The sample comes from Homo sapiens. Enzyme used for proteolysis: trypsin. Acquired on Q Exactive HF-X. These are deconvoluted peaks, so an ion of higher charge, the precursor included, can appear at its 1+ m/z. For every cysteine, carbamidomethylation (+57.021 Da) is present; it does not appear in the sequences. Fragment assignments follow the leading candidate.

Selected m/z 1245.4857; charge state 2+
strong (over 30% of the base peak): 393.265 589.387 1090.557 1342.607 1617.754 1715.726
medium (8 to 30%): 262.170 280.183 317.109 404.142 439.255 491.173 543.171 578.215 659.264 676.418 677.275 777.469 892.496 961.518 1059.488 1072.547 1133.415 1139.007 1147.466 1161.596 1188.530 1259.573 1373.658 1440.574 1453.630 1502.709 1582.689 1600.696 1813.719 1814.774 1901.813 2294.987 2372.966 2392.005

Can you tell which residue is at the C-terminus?
K (lysine).

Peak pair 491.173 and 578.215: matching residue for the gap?
Between the peaks lies a gap of 87.042, matching serine (S), for which the residue mass is 87.032.

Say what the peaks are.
{"589.39": "y5+", "393.27": "y3+", "1090.56": "y10-H3PO4+", "1342.61": "y12-H3PO4+", "1715.73": "y15-H3PO4+", "777.47": "y7+", "676.42": "y6+", "491.17": "b5+", "961.52": "y9-H3PO4+", "1161.60": "y11-H3PO4+", "1814.77": "y16-H3PO4+", "280.18": "y2+", "1059.49": "y9+", "1133.42": "b11-H3PO4+", "262.17": "y2-H2O+", "439.26": "int. PVLE", "677.28": "b7+", "892.50": "y8+", "317.11": "int. SND", "1188.53": "y10+", "1813.72": "y15+", "1259.57": "y11+", "659.26": "b7-H2O+", "404.14": "int. SSND", "1600.70": "y14-H3PO4+", "578.22": "b6+", "1901.81": "y17-H3PO4+", "1440.57": "y12+"}

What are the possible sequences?
- SSSNDSVDEET[+79.9663]AES[+79.9663]DTSPVLEK[+4.0251] (0.99)

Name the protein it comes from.
Protein SCAF11 (SCAF11, Q99590), residues 400 to 421.

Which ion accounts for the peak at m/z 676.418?
m/z 676.418 is due to y6+, that is, the last 6 residues (SPVLEK), charge 1+.

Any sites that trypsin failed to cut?
Missed cleavages: none.